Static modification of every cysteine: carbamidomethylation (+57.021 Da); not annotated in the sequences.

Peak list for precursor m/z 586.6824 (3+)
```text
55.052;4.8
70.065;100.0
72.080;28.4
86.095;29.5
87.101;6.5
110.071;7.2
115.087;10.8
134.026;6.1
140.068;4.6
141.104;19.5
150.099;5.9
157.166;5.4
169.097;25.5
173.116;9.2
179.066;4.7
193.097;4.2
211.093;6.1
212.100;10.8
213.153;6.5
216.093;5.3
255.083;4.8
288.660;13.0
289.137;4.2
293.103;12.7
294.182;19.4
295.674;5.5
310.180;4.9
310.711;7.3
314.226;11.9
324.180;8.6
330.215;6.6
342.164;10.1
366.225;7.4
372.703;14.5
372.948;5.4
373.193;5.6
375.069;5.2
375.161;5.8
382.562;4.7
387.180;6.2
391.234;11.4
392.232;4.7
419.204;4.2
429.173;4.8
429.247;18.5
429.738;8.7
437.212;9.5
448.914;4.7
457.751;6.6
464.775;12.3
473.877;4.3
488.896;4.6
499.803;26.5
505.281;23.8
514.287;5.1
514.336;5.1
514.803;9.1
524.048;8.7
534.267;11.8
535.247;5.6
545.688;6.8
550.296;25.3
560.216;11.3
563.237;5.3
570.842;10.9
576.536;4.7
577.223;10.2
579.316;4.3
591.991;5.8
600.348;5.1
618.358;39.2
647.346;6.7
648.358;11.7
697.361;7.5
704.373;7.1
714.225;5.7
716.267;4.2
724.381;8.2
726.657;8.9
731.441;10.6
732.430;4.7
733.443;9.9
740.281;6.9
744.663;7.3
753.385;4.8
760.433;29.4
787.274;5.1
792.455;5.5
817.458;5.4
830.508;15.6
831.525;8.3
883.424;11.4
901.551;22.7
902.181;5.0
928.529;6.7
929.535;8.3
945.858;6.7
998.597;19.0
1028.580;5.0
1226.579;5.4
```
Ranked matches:
  IDHALPLPAVLINPFK (99%)
Modified residues: none
Molecular formula: C85H136N20O20
Theoretical neutral mass: 1757.0240 Da
Precursor error: +0.8 ppm
Bonds covered: 11 of 15
From protein: Pyrophosphate--fructose 6-phosphate 1-phosphotransferase subunit beta (PFP-BETA, W9RHD5)
Matched peaks: 294.182 -> y2, 391.234 -> y3, 505.281 -> y4, 618.358 -> y5, 731.441 -> y6, 366.225 -> y6++, 830.508 -> y7, 901.551 -> y8, 998.597 -> y9, 499.803 -> y9++, 437.212 -> b4, 550.296 -> b5, 647.346 -> b6, 324.180 -> b6++, 760.433 -> b7, 429.247 -> b8++, 928.529 -> b9, 464.775 -> b9++, 570.842 -> b11++, 419.204 -> b4-H2O, 169.097 -> PA internal, 70.065 -> Imm-P, 72.080 -> Imm-V, 86.095 -> Imm-L/I, 110.071 -> Imm-H

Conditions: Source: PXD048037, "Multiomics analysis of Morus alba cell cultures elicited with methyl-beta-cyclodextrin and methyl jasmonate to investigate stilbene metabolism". Sampled organism(s): Morus alba. Sample conditions: material: suspension culture cells; extract: total protein, phenol extraction, tryptic digest. Enzyme used for proteolysis: trypsin. Fragmentation: CID; instrument: 6550 iFunnel Q-TOF LC/MS.